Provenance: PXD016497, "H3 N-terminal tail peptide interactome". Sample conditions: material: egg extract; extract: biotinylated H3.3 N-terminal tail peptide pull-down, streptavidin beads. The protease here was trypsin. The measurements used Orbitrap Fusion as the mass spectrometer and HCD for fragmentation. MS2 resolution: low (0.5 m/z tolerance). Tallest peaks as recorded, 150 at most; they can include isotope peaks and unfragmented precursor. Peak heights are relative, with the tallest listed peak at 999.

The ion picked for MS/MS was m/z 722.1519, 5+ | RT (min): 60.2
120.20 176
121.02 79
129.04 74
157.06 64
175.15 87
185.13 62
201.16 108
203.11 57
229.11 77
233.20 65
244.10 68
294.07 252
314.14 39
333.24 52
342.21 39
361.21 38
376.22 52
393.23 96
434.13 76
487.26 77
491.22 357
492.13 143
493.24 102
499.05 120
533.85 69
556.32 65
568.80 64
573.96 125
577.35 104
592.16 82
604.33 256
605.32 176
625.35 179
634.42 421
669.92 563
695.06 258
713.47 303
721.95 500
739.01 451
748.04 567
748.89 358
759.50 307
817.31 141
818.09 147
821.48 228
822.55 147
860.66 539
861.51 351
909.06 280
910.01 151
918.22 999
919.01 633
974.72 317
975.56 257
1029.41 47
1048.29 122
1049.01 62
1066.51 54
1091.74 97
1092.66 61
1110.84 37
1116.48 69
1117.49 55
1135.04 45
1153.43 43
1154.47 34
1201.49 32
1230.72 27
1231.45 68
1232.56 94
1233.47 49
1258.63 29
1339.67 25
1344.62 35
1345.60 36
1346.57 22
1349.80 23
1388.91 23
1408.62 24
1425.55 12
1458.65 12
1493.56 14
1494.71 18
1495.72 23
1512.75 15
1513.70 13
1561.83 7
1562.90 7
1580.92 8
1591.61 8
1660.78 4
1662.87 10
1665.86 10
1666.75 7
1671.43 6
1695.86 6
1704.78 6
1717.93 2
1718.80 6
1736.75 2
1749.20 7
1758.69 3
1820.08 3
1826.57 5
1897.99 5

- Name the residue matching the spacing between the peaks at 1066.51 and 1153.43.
  The residue matching the gap of 86.92 is serine (S), residue mass 87.03.

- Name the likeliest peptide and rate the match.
  VGHVTERTDASNASSFLDSDELERTGIDLGTTGR
Probability correct: 99%

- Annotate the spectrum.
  [(175.15, "y1"), (333.24, "y3"), (434.13, "y4"), (491.22, "y5"), (604.33, "y6"), (573.96, "y11^2+"), (1388.91, "y13"), (695.06, "y13^2+"), (759.50, "y14^2+"), (817.31, "y15^2+"), (860.66, "y16^2+"), (918.22, "y17^2+"), (974.72, "y18^2+"), (1048.29, "y19^2+"), (1091.74, "y20^2+"), (1135.04, "y21^2+"), (294.07, "b3"), (393.23, "b4"), (1066.51, "b10"), (533.85, "b10^2+"), (1153.43, "b11"), (577.35, "b11^2+"), (634.42, "b12^2+"), (669.92, "b13^2+"), (713.47, "b14^2+"), (1258.63, "y12-NH3"), (909.06, "y17-H2O^2+"), (625.35, "b12-H2O^2+"), (1408.62, "b14-NH3"), (1495.72, "b15-NH3"), (129.04, "a2"), (821.48, "b16-H2O^2+ or b23^3+"), (120.20, "imm F"), (492.13, "y5 iso1"), (1154.47, "b11 iso1")]